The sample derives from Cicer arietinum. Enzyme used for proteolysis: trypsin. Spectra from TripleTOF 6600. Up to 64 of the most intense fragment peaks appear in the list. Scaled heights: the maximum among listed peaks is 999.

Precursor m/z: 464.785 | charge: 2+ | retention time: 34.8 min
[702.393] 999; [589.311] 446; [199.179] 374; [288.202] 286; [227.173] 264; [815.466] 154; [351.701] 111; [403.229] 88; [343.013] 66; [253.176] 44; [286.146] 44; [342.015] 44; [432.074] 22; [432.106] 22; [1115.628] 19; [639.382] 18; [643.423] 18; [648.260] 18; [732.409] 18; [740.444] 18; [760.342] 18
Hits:
1) LIIWDLR	uncertain, 50%
2) LLLWDLR	uncertain, 50%
The sequence fits with Ile and with Leu.
Peak assignments under the best match: y2 = 288.202; y3 = 403.229; y4 = 589.311; y5 = 702.393; y5²⁺ = 351.701; y6 = 815.466; b2 = 227.173; a2 = 199.179